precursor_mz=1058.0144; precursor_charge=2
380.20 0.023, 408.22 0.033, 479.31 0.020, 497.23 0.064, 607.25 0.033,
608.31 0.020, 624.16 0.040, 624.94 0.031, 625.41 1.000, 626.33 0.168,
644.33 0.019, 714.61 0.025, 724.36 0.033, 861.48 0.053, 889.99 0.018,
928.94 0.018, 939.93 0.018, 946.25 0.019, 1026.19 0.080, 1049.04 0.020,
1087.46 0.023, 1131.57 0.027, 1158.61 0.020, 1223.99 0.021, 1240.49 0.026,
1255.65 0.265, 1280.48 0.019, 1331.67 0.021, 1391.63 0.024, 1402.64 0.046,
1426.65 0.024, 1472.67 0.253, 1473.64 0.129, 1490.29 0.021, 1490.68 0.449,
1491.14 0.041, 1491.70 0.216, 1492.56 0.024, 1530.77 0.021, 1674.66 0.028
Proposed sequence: ASYTM[Oxidation]TLDSYELVPPNVAK - tentative
What each peak is:
y6	625.41
y7 +V	724.36
y12	1331.67
b12	1391.63
b13 +V	1490.68
y6-H2O	607.25
y13-H2O	1426.65
y15-H2O	1674.66
b10-H2O	1131.57
b13-H2O	1472.67
y6 isotope	626.33
b13-H2O isotope	1473.64

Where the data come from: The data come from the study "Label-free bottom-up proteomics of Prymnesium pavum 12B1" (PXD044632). This one is from Prymnesium parvum. Conditions of this sample: strain: 12B1; material: lyophilized cell pellet; extract: tryptic peptides (urea/SDS lysate). The protease here was trypsin. Instrument used: Orbitrap Fusion. Fragmentation used: CID. Low-resolution MS/MS; allow 0.5 m/z on fragment masses.